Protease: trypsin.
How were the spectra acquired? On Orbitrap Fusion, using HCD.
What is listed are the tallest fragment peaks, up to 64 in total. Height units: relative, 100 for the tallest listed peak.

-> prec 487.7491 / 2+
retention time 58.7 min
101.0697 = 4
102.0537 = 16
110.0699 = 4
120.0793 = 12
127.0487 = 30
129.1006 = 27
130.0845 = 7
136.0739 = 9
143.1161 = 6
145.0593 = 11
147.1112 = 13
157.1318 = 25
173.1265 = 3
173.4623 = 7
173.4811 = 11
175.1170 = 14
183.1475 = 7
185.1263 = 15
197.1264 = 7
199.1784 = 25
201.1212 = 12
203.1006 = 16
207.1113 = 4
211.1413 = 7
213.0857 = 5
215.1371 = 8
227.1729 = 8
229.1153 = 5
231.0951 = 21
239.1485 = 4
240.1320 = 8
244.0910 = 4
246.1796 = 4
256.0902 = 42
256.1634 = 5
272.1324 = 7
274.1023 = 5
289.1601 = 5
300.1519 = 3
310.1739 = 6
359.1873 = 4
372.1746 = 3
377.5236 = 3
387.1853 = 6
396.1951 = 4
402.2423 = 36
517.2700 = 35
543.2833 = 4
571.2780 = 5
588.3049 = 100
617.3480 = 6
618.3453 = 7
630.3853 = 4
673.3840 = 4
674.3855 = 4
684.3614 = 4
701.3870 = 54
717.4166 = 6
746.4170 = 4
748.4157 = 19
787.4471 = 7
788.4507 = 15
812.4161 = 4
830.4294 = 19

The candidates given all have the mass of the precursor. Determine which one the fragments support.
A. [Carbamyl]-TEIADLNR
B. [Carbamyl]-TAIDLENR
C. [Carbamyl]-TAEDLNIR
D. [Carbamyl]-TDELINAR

A ([Carbamyl]-TEIADLNR). Ion matches (b and y): 10 for A, 4 for B, 4 for C and 3 for D.

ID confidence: 90%
Peak labels: 175.1170 = y1 +R; 289.1601 = y2 +N; 402.2423 = y3 +L; 517.2700 = y4 +D; 588.3049 = y5 +A; 701.3870 = y6 +I; 830.4294 = y7 +E; 145.0593 = b1 +[Carbamyl]-T; 274.1023 = b2 +E; 387.1853 = b3 +I; 272.1324 = y2-NH3; 571.2780 = y5-NH3; 684.3614 = y6-NH3; 812.4161 = y7-H2O; 256.0902 = b2-H2O; 359.1873 = a3; 157.1318 = int IA-CO; 185.1263 = int IA; 201.1212 = int DL-CO; 229.1153 = int DL; 300.1519 = int IAD; 102.0537 = imm. E